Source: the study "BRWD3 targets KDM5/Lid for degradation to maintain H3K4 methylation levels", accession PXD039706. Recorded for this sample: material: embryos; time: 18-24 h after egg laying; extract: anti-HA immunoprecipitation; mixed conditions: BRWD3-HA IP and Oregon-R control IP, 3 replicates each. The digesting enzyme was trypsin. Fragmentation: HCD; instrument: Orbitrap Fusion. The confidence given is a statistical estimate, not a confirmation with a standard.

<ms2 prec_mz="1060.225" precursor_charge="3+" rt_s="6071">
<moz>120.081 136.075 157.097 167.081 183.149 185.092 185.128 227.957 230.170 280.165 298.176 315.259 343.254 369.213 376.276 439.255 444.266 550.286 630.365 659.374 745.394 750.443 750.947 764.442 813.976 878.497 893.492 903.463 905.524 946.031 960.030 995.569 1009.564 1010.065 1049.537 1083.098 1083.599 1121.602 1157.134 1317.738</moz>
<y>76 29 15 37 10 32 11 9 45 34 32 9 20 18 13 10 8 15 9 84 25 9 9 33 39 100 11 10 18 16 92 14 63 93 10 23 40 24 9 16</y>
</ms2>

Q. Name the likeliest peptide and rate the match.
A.
1) [TMT6plex]-ISAEDSAGK[TMT6plex]PIVEYVFFTSEPSLAY | 0.99

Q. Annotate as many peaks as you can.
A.
- y(5), 550.29
- b(1), 343.25
- b(4), 630.37
- b(5), 745.39
- b(7), 903.46
- b(9), 1317.74
- b(9) 2+, 659.37
- b(11) 2+, 764.44
- b(12) 2+, 813.98
- b(13) 2+, 878.50
- b(14) 2+, 960.03
- b(15) 2+, 1009.56
- b(16) 2+, 1083.10
- a(1), 315.26
- PS-CO internal, 157.10
- PS-H2O internal, 167.08
- PS internal, 185.09
- LA internal, 185.13
- PSL-H2O internal, 280.17
- PSL internal, 298.18
- PSLA internal, 369.21
- PIVE internal, 439.26
- imm F, 120.08
- imm Y, 136.08
- whole tag, 230.17
- b(15) 2+ M+1, 1010.07
- b(16) 2+ M+1, 1083.60

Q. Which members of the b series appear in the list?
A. b1, b4, b5, b7, b9, b11, b12, b13, b14, b15 and b16.

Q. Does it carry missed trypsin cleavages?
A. No.